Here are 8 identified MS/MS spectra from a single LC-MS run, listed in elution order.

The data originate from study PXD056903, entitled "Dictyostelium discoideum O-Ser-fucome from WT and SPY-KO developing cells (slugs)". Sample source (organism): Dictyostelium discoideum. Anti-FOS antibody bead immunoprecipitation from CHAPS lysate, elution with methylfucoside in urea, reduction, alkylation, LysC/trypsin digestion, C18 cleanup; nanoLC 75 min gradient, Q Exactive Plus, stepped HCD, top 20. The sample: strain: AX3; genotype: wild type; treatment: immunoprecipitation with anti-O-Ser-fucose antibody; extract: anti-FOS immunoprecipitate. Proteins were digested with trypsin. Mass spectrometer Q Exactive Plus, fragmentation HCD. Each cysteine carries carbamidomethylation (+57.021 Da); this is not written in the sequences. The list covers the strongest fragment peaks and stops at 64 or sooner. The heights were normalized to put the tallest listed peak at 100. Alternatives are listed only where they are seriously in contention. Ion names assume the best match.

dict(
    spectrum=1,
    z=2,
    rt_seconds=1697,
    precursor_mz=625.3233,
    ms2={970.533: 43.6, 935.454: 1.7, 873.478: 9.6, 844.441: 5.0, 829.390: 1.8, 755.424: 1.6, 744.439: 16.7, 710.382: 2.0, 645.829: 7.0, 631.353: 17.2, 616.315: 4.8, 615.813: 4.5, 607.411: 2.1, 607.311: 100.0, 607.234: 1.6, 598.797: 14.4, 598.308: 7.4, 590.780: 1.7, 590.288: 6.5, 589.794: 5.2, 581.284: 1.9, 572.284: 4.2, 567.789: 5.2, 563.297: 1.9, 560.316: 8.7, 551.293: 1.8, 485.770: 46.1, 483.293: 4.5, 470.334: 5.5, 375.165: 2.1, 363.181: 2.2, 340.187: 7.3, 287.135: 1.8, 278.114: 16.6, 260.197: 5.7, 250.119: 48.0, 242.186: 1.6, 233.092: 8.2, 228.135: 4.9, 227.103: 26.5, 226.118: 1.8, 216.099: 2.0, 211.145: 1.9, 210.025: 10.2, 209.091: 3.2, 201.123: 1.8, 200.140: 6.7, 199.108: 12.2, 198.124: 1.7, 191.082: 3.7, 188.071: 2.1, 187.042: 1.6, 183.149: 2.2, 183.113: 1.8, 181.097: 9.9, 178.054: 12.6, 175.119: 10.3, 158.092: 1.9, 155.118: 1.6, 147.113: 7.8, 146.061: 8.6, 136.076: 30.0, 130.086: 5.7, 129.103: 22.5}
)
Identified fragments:
- y1 +R, 175.119
- y5, 560.316
- y6 +A, 631.353
- y7 +I, 744.439
- y8 +E, 873.478
- y9 +P, 970.533
- y9^2+, 485.770
- b2 +NY, 278.114
- b3 +P, 375.165
- y1-NH3, 158.092
- a2, 250.119
- precursor-NH3^2+, 615.813
- internal PE-CO, 199.108
- internal QV-CO, 200.140
- internal PE-H2O, 209.091
- internal SQ, 216.099
- internal PE, 227.103
- internal QV, 228.135
- internal ASQ, 287.135
- internal PEI, 340.187
- Y immonium, 136.076
- precursor-NH3^2+ isotope, 616.315
Interpretation: NYPEIASQVAR selected as M+2
Assignment confidence: 99%
Chemical formula: C54H86N16O18
Matched intensity: 52%
Bond coverage: 6 of 10

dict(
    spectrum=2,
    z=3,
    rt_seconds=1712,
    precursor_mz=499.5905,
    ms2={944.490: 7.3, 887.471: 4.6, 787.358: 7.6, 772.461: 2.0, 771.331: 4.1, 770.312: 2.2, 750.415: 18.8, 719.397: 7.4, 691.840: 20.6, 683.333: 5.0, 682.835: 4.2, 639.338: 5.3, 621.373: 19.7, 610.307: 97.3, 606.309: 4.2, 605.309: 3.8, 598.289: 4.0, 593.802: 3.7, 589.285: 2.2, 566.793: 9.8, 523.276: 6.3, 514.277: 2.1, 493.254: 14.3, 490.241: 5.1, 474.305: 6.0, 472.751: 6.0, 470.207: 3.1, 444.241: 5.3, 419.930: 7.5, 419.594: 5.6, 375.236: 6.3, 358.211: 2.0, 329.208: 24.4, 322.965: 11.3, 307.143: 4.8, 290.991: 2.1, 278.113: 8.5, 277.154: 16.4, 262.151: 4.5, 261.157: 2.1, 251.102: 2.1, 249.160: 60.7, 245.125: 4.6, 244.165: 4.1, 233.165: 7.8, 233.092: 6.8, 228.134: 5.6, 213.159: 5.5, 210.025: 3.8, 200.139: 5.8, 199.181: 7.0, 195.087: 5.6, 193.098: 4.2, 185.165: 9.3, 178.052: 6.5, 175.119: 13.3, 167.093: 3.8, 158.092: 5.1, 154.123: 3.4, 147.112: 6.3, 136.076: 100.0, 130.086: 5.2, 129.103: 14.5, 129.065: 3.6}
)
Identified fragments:
- y1 +R, 175.119
- y2 +S, 262.151
- y3 +L, 375.236
- y4 +V, 474.305
- y5 +F, 621.373
- y6 +E, 750.415
- y7 +H, 887.471
- y7^2+, 444.241
- y8 +G, 944.490
- y8^2+, 472.751
- y9^2+ +T, 523.276
- y10^2+ +S, 566.793
- y11^2+ +S, 610.307
- y12^2+ +Y, 691.840
- b2 +LY, 277.154
- y1-NH3, 158.092
- y2-NH3, 245.125
- y3-NH3, 358.211
- y12-H2O^2+, 682.835
- a2, 249.160
- precursor-H2O^3+, 493.254
- internal GH-CO, 167.093
- internal VL-CO, 185.165
- internal GH, 195.087
- internal VL, 213.159
- internal YS-H2O, 233.092
- internal YS, 251.102
- Y immonium, 136.076
- y12-H2O^2+ isotope, 683.333
Interpretation: LYSSTGHEFVLSR selected as M+1
Assignment confidence: 99%
Chemical formula: C67H102N18O21
Matched intensity: 70%
Bond coverage: 12 of 12

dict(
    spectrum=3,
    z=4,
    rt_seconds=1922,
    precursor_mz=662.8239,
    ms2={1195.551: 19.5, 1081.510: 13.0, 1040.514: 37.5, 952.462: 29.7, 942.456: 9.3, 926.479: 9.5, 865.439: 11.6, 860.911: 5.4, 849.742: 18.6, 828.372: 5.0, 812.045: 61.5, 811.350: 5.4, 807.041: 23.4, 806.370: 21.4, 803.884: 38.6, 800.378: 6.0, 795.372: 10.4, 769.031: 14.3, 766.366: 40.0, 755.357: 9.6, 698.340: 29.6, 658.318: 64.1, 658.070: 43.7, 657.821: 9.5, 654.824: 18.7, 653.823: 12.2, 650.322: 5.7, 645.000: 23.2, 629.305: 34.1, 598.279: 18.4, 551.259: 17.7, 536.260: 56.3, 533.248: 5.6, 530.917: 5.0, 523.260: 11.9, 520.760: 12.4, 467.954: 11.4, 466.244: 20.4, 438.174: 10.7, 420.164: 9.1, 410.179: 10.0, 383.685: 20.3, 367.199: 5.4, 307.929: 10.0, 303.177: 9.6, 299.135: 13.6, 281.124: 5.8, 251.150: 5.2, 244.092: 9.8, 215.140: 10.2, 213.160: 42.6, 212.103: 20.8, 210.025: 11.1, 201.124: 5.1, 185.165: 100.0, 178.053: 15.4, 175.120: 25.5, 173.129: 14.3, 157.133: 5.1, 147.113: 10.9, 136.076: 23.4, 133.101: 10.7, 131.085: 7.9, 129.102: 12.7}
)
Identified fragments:
- y1 +R, 175.120
- y2 +Q, 303.177
- y3 +Y, 466.244
- y4 +Y, 629.305
- y5 +H, 766.366
- y5^2+, 383.685
- y6 +V, 865.439
- y7 +S, 952.462
- y8 +E, 1081.510
- y9 +N, 1195.551
- y9^2+, 598.279
- y10^2+ +L, 654.824
- y11^2+ +S, 698.340
- y12^2+ +N, 755.357
- y13^2+ +P, 803.884
- y13^3+, 536.260
- y14^2+ +N, 860.911
- y19^3+, 769.031
- y20^3+ +E, 812.045
- y21^3+ +L, 849.742
- b2 +VL, 213.160
- b6, 650.322
- b8 +LY, 926.479
- b9 +N, 1040.514
- b9^2+, 520.760
- y13-NH3^2+, 795.372
- a2, 185.165
- precursor-H2O^4+, 657.821
- precursor-NH3^4+, 658.070
- internal SL-CO, 173.129
- internal SL, 201.124
- internal NP, 212.103
- internal EN, 244.092
- internal HL, 251.150
- internal PNS-H2O, 281.124
- internal PNS, 299.135
- internal ENGH, 438.174
- Y immonium, 136.076
- precursor-NH3^4+ isotope, 658.318
Interpretation: VLENGHLYNPNSLNESVHYYQR selected as M+2
Assignment confidence: 99%
Chemical formula: C117H172N34O37
Matched intensity: 77%
Bond coverage: 18 of 21

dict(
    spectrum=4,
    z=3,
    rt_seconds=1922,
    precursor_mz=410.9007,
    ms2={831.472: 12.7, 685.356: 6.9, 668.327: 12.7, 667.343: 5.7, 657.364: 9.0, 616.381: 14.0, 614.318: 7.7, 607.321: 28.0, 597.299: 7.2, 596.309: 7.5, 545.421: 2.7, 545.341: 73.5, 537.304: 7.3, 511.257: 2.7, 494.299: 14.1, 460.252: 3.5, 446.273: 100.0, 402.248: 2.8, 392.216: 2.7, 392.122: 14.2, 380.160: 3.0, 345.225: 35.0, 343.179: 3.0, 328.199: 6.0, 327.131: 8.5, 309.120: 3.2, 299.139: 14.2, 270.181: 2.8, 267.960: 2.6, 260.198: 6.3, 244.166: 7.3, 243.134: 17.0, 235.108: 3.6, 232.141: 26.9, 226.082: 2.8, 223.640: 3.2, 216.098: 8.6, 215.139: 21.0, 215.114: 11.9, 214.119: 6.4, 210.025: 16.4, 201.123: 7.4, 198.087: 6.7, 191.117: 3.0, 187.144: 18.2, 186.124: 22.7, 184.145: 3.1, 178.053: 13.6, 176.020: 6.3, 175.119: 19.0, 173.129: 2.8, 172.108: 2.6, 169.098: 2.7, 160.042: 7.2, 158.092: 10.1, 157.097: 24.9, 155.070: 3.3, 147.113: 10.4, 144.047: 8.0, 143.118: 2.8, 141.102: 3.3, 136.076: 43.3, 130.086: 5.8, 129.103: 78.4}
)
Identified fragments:
- y1 +R, 175.119
- y2 +G, 232.141
- y3 +I, 345.225
- y4 +T, 446.273
- y4^2+, 223.640
- y5 +V, 545.341
- y6 +A, 616.381
- y8 +NT, 831.472
- y10^2+ +LE, 537.304
- b2 +GV, 157.097
- b3 +L, 270.181
- b6 +ENT, 614.318
- b7 +A, 685.356
- y1-NH3, 158.092
- y2-NH3, 215.114
- y3-NH3, 328.199
- b6-H2O, 596.309
- b7-H2O, 667.343
- b7-NH3, 668.327
- a2, 129.103
- internal VT-CO, 173.129
- internal TI-CO, 187.144
- internal NT-H2O, 198.087
- internal VT, 201.123
- internal TI, 215.139
- internal NT, 216.098
- internal LE, 243.134
Interpretation: GVLENTAVTIGR selected as M+1
Assignment confidence: 99%
Chemical formula: C52H92N16O18
Matched intensity: 64%
Bond coverage: 9 of 11

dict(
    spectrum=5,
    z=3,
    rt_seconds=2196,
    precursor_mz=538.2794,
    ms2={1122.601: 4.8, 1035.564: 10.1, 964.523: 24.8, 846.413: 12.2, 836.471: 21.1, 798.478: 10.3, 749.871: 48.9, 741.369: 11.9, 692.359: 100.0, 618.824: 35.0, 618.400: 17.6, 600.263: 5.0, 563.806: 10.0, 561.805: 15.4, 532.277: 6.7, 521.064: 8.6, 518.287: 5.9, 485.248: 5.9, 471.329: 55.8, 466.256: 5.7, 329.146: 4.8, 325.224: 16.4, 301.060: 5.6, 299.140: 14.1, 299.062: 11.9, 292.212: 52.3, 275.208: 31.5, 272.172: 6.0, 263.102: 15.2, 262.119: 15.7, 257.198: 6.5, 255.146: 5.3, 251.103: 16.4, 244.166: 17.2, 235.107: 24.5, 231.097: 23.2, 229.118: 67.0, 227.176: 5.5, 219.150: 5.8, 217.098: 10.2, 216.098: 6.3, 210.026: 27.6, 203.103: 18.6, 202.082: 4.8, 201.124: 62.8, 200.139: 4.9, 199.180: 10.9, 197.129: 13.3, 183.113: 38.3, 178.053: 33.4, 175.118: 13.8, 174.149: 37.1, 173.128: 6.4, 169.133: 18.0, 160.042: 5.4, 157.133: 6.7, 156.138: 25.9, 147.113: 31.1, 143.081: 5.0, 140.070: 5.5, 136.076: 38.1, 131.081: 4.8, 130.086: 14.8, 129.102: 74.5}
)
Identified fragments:
- y1 +K, 147.113
- y2 +K, 275.208
- y4 +PV, 471.329
- y5 +F, 618.400
- y7 +SM, 836.471
- y9 +GA, 964.523
- y10 +A, 1035.564
- y10^2+, 518.287
- y11 +S, 1122.601
- y11^2+, 561.805
- y12^2+ +N, 618.824
- y13^2+ +F, 692.359
- y14^2+ +D, 749.871
- b2 +LD, 229.118
- y1-H2O, 129.102
- y1-NH3, 130.086
- y2-H2O, 257.198
- a2, 201.124
- internal PV-CO, 169.133
- internal PV, 197.129
- internal NS, 202.082
- internal SAG, 216.098
- internal DF-CO, 235.107
- internal FN, 262.119
- internal DF, 263.102
- internal PVK, 325.224
Interpretation: LDFNSAGASMFPVKK selected as M+1
Assignment confidence: 99%
Chemical formula: C73H114N18O21S
Matched intensity: 58%
Bond coverage: 11 of 14

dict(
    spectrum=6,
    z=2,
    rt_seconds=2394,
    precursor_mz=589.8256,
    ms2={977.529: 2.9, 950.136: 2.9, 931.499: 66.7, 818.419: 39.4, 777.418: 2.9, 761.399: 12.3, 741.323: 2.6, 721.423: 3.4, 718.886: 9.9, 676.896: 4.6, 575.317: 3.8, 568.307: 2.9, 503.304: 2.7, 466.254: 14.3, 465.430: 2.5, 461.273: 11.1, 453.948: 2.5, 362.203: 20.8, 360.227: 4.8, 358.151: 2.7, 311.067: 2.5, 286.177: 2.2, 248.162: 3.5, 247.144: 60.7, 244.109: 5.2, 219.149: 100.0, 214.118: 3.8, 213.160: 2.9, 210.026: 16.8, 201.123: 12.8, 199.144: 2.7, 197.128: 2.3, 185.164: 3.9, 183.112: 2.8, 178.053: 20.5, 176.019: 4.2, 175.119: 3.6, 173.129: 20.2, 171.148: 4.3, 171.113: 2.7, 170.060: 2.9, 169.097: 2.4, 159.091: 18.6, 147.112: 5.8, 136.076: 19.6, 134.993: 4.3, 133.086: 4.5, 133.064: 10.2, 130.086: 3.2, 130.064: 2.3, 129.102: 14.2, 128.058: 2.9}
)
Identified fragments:
- y1 +K, 147.112
- y2 +T, 248.162
- y3 +N, 362.203
- y4 +V, 461.273
- y5 +N, 575.317
- y6 +W, 761.399
- y7 +G, 818.419
- y8 +L, 931.499
- y8^2+, 466.254
- b2 +FV, 247.144
- b3 +L, 360.227
- y1-H2O, 129.102
- y1-NH3, 130.086
- a2, 219.149
- internal LG, 171.113
- internal VL-CO, 185.164
- internal VL, 213.160
- internal NV, 214.118
- internal GW, 244.109
- internal GWN, 358.151
- W immonium, 159.091
Interpretation: FVLGWNVNTK selected as M+1
Assignment confidence: 99%
Chemical formula: C56H84N14O14
Matched intensity: 69%
Bond coverage: 8 of 9

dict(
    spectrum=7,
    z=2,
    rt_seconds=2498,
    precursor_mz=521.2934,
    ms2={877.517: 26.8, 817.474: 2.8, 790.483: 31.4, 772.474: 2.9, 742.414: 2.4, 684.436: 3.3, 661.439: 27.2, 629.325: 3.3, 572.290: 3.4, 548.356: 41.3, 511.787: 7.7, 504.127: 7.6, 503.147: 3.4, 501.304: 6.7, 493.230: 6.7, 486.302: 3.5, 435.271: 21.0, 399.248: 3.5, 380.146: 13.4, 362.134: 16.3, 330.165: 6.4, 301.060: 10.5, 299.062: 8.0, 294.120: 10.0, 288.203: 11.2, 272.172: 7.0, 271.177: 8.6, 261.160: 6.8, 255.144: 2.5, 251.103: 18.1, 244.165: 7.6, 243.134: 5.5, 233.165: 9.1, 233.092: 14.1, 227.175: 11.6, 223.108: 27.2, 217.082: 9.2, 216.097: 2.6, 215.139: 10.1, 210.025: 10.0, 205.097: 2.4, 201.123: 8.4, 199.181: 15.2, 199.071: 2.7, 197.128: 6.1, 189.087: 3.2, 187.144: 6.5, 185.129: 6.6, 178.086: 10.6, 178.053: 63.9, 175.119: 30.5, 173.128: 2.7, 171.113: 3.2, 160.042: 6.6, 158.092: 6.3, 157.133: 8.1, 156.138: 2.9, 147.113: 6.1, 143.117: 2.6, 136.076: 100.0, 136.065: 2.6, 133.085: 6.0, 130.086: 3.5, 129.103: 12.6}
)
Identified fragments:
- y1 +R, 175.119
- y2 +L, 288.203
- y3 +F, 435.271
- y4 +L, 548.356
- y5 +I, 661.439
- y6 +E, 790.483
- y7 +S, 877.517
- b2 +YS, 251.103
- b3 +E, 380.146
- b4 +I, 493.230
- y1-NH3, 158.092
- y2-NH3, 271.177
- y6-H2O, 772.474
- b2-H2O, 233.092
- b3-H2O, 362.134
- a2, 223.108
- precursor-H2O^2+, 511.787
- internal SE-CO, 189.087
- internal SE-H2O, 199.071
- internal IL-CO, 199.181
- internal EI-CO, 215.139
- internal SE, 217.082
- internal IL, 227.175
- internal LF-CO, 233.165
- internal EI, 243.134
- internal LF, 261.160
- internal SEI, 330.165
- Y immonium, 136.076
Interpretation: YSEILFLR selected as M+1
Assignment confidence: 99%
Chemical formula: C50H77N11O13
Matched intensity: 65%
Bond coverage: 7 of 7

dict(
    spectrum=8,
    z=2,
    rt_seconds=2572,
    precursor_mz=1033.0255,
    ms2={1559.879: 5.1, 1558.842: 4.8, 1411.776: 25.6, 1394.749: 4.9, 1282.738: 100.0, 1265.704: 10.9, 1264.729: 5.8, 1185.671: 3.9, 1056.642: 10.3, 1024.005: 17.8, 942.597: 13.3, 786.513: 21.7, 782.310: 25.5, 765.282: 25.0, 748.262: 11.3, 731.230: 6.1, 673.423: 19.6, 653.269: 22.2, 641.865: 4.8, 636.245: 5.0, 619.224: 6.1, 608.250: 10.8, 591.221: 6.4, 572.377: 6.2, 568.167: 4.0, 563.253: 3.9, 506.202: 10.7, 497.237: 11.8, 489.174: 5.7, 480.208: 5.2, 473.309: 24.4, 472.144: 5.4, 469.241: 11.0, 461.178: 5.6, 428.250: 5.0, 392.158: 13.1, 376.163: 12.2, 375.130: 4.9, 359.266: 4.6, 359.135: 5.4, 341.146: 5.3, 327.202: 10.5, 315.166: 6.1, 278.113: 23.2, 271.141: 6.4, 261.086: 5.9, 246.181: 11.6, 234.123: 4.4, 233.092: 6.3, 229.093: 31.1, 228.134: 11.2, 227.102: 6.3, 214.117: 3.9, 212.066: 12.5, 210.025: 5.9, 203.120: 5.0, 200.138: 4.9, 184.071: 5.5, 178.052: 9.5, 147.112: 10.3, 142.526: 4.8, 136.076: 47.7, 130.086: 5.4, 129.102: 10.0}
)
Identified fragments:
- y1 +K, 147.112
- y2 +V, 246.181
- y3 +L, 359.266
- y4 +N, 473.309
- y5 +V, 572.377
- y6 +T, 673.423
- y7 +L, 786.513
- y9 +GV, 942.597
- y10 +N, 1056.642
- y12 +PE, 1282.738
- y12^2+, 641.865
- y13 +E, 1411.776
- y14 +F, 1558.842
- b2 +YN, 278.113
- b3 +N, 392.158
- b4 +N, 506.202
- b5 +F, 653.269
- b6 +E, 782.310
- y1-H2O, 129.102
- y1-NH3, 130.086
- y12-H2O, 1264.729
- y12-NH3, 1265.704
- y13-NH3, 1394.749
- b2-NH3, 261.086
- b3-NH3, 375.130
- b4-NH3, 489.174
- b5-NH3, 636.245
- b6-NH3, 765.282
- precursor-NH3^2+, 1024.005
- internal NL-CO, 200.138
- internal VN, 214.117
- internal EP, 227.102
- internal NL, 228.134
- internal NN, 229.093
- internal NGV, 271.141
- internal TVN, 315.166
- internal VNL, 327.202
- internal PEN, 341.146
- internal NNF, 376.163
- internal LTVN, 428.250
- internal PENGV, 497.237
- Y immonium, 136.076
Interpretation: YNNNFEPENGVLTVNLVK selected as M+1
Assignment confidence: 99%
Chemical formula: C92H142N24O30
Matched intensity: 81%
Bond coverage: 14 of 17